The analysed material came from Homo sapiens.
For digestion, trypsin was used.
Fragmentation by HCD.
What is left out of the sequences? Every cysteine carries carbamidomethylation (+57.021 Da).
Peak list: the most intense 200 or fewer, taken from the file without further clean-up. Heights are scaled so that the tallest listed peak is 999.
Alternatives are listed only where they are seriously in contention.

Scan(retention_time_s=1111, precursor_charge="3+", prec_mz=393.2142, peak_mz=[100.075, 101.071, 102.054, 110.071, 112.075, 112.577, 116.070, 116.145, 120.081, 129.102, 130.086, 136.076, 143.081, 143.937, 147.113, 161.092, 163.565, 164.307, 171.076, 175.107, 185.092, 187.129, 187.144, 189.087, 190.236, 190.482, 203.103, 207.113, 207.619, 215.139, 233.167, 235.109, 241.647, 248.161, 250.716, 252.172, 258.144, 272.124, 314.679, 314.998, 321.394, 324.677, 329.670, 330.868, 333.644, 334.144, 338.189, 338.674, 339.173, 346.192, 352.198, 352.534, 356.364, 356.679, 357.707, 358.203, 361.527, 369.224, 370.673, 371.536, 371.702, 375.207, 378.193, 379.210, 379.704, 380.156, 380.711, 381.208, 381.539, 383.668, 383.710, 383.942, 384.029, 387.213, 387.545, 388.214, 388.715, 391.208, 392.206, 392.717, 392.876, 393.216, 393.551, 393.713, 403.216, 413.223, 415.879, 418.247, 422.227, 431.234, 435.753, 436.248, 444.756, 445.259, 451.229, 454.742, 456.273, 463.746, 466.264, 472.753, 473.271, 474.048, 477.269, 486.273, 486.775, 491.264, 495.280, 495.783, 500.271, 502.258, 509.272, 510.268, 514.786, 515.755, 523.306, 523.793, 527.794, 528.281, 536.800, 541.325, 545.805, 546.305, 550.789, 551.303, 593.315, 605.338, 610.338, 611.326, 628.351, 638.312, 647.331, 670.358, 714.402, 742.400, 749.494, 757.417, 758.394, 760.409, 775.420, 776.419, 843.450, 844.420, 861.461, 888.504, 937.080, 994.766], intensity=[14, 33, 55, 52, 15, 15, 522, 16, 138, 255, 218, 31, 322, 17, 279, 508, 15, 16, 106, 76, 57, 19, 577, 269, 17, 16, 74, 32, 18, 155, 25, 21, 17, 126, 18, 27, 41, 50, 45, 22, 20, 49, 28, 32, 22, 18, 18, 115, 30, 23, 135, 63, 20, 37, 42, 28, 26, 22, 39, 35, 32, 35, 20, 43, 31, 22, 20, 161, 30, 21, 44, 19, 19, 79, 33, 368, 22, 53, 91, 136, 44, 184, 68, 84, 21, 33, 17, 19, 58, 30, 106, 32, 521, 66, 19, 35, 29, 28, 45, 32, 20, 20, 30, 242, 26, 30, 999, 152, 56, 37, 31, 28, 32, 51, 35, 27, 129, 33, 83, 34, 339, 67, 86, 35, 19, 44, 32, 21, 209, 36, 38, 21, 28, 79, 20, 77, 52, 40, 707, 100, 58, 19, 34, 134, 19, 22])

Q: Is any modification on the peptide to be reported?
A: No, there is none to report.

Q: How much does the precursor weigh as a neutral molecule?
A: It comes to 1176.621 Da, via (m/z − 1.00728) × 3.

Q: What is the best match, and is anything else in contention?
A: STTLFSRHTK
Reliability: very high, 99%

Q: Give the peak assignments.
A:
110.071  H immonium
116.070  y2-NH3^2
120.081  F immonium
129.102  y1-H2O
130.086  y1-NH3
147.113  y1
161.092  a2
171.076  b2-H2O
175.107  int(TT-CO)
185.092  int(TT-H2O)
187.144  int(TL-CO)
189.087  b2
203.103  int(TT)
207.113  int(FS-CO)
215.139  int(TL)
235.109  int(FS)
248.161  y2
272.124  b3-H2O
314.679  y5^2
379.210  y6-H2O^2
379.704  y6-NH3^2
387.213  precursor-H2O^3
387.545  precursor-H2O^3 iso1
388.214  y6^2
388.715  y6^2 iso1
391.208  int(FSR)
393.216  precursor^3
393.551  precursor^3 iso1
403.216  b4
435.753  y7-H2O^2
444.756  y7^2
445.259  y7^2 iso1
486.273  y8-H2O^2
486.775  y8-H2O^2 iso1
495.280  y8^2
495.783  y8^2 iso1
523.306  y4-H2O
536.800  y9-H2O^2
541.325  y4
545.805  y9^2
546.305  y9^2 iso1
610.338  y5-H2O
611.326  y5-NH3
628.351  y5
757.417  y6-H2O
758.394  y6-NH3
775.420  y6
776.419  y6 iso1
888.504  y7

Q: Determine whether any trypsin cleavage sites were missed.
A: The sequence shows 1: after R7.

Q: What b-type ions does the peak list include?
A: b2 and b4.

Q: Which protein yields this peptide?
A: ATP-citrate synthase (ACLY, P53396), residues 489 to 498.

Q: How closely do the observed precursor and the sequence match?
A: Theoretical m/z = 393.2157, thus error = -3.7 ppm.